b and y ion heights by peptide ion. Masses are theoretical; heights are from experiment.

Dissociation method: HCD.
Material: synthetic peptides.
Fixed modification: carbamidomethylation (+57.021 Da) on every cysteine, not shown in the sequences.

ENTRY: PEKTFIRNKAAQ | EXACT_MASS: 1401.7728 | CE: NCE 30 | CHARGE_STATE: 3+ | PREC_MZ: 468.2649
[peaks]
147.076: 0.857 y1 / 218.114: 0.200 y2
227.103: 0.343 b2 / 355.198: 0.057 b3
456.245: 0.171 b4 / 474.275: 0.057 y8(2+)
524.799: 0.314 y9(2+) / 557.822: 0.086 b9(2+)
588.846: 1.000 y10(2+) / 593.341: 0.286 b10(2+)
628.859: 0.428 b11(2+) / 653.367: 0.886 y11(2+)
687.390: 0.057 y6 / 716.398: 0.086 b6
800.474: 0.029 y7 / 947.542: 0.086 y8
1048.590: 0.086 y9

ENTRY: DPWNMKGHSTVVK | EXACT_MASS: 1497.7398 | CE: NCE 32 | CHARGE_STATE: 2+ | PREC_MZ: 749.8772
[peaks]
147.113: 0.230 y1 / 213.087: 0.160 b2
246.181: 0.270 y2 / 345.250: 0.060 y3
399.166: 0.140 b3 / 446.297: 0.060 y4
483.716: 0.020 b8(2+) / 493.776: 0.010 y9(2+)
513.209: 0.160 b4 / 527.232: 0.020 b9(2+)
533.329: 0.110 y5 / 550.798: 0.080 y10(2+)
577.756: 0.080 b10(2+) / 627.290: 0.090 b11(2+)
643.837: 0.180 y11(2+) / 670.388: 0.070 y6
676.824: 0.040 b12(2+) / 692.364: 1.000 y12(2+)
727.410: 0.300 y7 / 772.345: 0.020 b6
829.366: 0.020 b7 / 855.505: 0.180 y8
966.425: 0.020 b8 / 986.545: 0.150 y9
1053.457: 0.020 b9 / 1100.588: 0.250 y10
1154.505: 0.020 b10 / 1253.573: 0.040 b11
1286.667: 0.060 y11 / 1352.642: 0.030 b12

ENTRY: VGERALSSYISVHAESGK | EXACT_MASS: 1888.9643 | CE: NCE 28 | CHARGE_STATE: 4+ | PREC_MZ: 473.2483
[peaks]
147.113: 0.050 y1 / 157.097: 0.030 b2
204.134: 0.010 y2 / 291.166: 0.040 y3
314.656: 0.100 y6(2+) / 357.201: 0.010 b7(2+)
364.190: 0.060 y7(2+) / 407.706: 0.180 y8(2+)
420.209: 0.020 y4 / 422.210: 0.010 y12(3+)
442.241: 0.010 b4 / 464.248: 0.250 y9(2+)
467.249: 0.020 b13(3+) / 491.246: 0.100 y5
513.278: 0.030 b5 / 535.618: 0.020 y15(3+)
545.780: 0.110 y10(2+) / 578.632: 0.080 y16(3+)
589.296: 0.090 y11(2+) / 597.639: 1.000 y17(3+)
626.362: 0.070 b6 / 628.305: 0.180 y6
632.812: 0.100 y12(2+) / 689.354: 0.020 y13(2+)
713.394: 0.030 b7 / 727.373: 0.060 y7
800.426: 0.060 b8 / 814.405: 0.260 y8
927.489: 0.050 y9 / 963.489: 0.030 b9
1163.605: 0.010 b11

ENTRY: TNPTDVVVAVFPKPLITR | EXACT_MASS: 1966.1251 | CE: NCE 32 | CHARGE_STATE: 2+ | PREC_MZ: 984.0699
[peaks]
175.119: 0.080 y1 / 216.098: 0.340 b2
276.167: 0.060 y2 / 313.151: 0.060 b3
389.251: 0.050 y3 / 414.198: 0.130 b4
529.225: 0.290 b5 / 535.840: 0.010 y9(2+)
571.358: 0.040 y10(2+) / 599.388: 0.250 y5
620.892: 0.090 y11(2+) / 628.294: 0.550 b6
670.427: 0.080 y12(2+) / 719.961: 0.090 y13(2+)
727.362: 0.370 b7 / 727.482: 0.030 y6
777.474: 0.030 y14(2+) / 824.535: 1.000 y7
826.430: 0.160 b8 / 876.525: 0.670 y16(2+)
897.468: 0.210 b9 / 933.546: 0.030 y17(2+)
971.604: 0.990 y8 / 996.536: 0.100 b10
1070.672: 0.610 y9 / 1141.709: 0.950 y10
1240.778: 0.910 y11 / 1339.846: 0.540 y12
1438.914: 0.120 y13 / 1553.941: 0.080 y14
1654.989: 0.020 y15 / 1752.042: 0.040 y16

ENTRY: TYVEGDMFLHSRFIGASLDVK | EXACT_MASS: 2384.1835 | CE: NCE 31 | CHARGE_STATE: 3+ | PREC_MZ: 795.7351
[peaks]
147.113: 0.250 y1 / 246.181: 0.461 y2
265.118: 1.000 b2 / 361.208: 0.096 y3
364.187: 0.115 b3 / 474.292: 0.038 y4
550.251: 0.019 b5 / 561.324: 0.077 y5
596.838: 0.077 y11(2+) / 632.361: 0.058 y6
665.367: 0.077 y12(2+) / 689.383: 0.115 y7
721.909: 0.058 y13(2+) / 795.444: 0.058 y14(2+)
860.964: 0.154 y15(2+) / 918.477: 0.058 y16(2+)
946.988: 0.365 y17(2+) / 1011.509: 0.365 y18(2+)
1012.999: 0.154 b18(2+) / 1056.471: 0.058 b9
1061.043: 0.269 y19(2+) / 1192.668: 0.058 y11
1329.727: 0.058 y12 / 1442.811: 0.019 y13

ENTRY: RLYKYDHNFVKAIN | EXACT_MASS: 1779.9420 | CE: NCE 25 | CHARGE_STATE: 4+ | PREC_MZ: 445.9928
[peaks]
133.061: 1.000 y1 / 246.145: 0.070 y2
270.192: 0.140 b2 / 317.182: 0.060 y3
326.171: 0.130 b7(3+) / 362.711: 0.050 b5(2+)
364.186: 0.460 b8(3+) / 403.232: 0.040 y7(2+)
407.540: 0.050 y10(3+) / 413.209: 0.230 b9(3+)
433.256: 0.220 b3 / 445.277: 0.290 y4
488.754: 0.620 b7(2+) / 512.609: 0.330 b12(3+)
529.275: 0.190 y9(2+) / 544.345: 0.330 y5
545.775: 0.450 b8(2+) / 550.303: 0.310 b13(3+)
610.807: 0.260 y10(2+) / 619.309: 0.300 b9(2+)
668.844: 0.290 b10(2+) / 691.414: 0.090 y6
732.891: 0.090 b11(2+) / 768.410: 0.130 b12(2+)

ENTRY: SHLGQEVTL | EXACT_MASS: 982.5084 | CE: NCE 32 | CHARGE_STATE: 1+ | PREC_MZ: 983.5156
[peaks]
225.098: 1.000 b2 / 233.150: 0.040 y2
338.182: 0.800 b3 / 395.204: 0.240 b4
523.262: 0.380 b5 / 646.341: 0.030 y6
652.305: 0.900 b6 / 751.373: 0.610 b7
759.425: 0.040 y7 / 852.421: 0.160 b8
896.484: 0.070 y8